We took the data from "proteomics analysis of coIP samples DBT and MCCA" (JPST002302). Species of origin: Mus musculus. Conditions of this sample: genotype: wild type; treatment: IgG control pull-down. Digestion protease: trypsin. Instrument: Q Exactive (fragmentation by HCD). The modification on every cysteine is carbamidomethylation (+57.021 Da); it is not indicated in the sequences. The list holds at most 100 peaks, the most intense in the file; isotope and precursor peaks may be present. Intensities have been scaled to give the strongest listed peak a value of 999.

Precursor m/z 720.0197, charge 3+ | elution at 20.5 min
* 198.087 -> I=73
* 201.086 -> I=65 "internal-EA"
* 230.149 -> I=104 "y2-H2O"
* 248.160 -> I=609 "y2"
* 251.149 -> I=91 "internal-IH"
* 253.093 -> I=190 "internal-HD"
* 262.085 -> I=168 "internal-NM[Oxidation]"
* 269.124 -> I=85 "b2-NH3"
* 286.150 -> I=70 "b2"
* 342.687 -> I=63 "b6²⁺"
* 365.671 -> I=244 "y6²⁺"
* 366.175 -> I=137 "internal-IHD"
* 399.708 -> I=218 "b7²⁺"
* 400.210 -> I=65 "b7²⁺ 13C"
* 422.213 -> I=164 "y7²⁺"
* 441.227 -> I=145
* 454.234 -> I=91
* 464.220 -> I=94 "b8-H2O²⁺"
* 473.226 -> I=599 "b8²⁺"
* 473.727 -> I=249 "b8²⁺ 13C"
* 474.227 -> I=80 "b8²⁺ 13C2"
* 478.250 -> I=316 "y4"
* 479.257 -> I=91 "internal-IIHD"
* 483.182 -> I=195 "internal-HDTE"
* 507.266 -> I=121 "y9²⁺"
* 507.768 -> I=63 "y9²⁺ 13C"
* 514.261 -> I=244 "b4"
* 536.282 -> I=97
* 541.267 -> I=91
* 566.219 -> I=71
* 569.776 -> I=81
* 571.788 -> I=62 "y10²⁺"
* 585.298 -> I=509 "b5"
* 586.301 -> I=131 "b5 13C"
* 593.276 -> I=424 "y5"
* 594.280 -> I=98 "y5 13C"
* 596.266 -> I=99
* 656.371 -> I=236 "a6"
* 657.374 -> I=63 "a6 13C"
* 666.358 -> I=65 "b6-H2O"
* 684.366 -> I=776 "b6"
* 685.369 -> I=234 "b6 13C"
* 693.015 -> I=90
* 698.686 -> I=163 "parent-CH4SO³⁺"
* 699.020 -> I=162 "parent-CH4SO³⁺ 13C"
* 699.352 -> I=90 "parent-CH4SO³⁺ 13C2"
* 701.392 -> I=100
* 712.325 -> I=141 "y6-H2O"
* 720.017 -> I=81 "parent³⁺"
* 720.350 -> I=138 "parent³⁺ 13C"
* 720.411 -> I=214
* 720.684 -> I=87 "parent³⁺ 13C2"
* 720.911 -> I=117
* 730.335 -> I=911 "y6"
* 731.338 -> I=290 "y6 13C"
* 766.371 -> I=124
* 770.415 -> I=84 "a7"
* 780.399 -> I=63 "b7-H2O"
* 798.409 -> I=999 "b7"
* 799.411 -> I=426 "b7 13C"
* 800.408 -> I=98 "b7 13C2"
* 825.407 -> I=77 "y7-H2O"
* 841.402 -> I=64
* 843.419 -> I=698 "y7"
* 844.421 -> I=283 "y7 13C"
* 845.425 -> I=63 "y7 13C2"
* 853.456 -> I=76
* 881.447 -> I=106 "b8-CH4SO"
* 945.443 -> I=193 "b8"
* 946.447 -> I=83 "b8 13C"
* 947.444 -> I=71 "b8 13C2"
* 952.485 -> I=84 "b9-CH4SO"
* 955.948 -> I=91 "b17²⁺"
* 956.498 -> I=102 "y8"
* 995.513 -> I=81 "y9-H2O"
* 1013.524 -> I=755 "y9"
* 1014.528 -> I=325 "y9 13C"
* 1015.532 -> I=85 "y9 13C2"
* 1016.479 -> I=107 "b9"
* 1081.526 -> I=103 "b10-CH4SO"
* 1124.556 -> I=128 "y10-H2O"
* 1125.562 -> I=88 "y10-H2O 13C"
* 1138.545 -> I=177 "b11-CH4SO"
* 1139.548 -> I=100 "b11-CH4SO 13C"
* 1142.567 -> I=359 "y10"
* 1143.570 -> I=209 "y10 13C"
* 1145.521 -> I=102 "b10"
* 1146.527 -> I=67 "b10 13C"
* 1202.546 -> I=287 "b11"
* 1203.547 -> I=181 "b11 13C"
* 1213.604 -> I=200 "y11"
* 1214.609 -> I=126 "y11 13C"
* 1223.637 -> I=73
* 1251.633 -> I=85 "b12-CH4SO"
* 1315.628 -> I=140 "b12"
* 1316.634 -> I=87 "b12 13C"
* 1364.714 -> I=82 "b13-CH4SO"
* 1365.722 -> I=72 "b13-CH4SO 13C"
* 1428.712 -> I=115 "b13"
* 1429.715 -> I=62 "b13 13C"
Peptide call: ERVEAVNM[Oxidation]AEGIIHDTETK
Confidence: 99%
Modifications: oxidation on M8; Molecular formula: C89H148N26O34S; Precursor mass error: +0.0 ppm; Share of listed intensity explained: 91%; Bonds covered: 14 of 18; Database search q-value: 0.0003; Organism: Mus musculus; Observed mass: 2157.037 Da; Order taken from the database: E1-R2, V3-E4, T16-E17, T18-K19